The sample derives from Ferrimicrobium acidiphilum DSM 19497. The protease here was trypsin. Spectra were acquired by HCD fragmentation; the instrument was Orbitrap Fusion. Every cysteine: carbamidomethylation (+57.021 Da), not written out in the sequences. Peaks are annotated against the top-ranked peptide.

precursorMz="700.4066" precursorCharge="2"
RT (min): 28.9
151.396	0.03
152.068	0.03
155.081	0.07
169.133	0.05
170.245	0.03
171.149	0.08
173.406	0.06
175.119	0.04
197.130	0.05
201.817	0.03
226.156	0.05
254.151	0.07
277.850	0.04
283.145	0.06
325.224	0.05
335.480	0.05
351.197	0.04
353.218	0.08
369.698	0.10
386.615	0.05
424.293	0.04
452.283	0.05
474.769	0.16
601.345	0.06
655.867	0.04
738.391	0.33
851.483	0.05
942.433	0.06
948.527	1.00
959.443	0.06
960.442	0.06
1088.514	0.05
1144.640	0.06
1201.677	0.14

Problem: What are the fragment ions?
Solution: 175.119 y1 +R | 738.391 y6 | 369.698 y6²⁺ | 851.483 y7 +L | 948.527 y8 +P | 474.769 y8²⁺ | 1144.640 y10 +PV | 1201.677 y11 +G | 601.345 y11²⁺ | 353.218 b4 | 452.283 b5 +V | 171.149 a2 | 325.224 a4 | 424.293 a5 | 155.081 GP internal | 169.133 PV-CO internal | 197.130 PV internal | 254.151 VGP internal

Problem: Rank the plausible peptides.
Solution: VVGPVPLPTDIHR (prob. 0.99)

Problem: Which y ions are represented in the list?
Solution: y1, y6, y7, y8, y10 and y11.

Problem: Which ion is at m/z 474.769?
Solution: m/z: 474.769 | Ion: y8²⁺ | Description: the last 8 residues (PLPTDIHR), charge 2+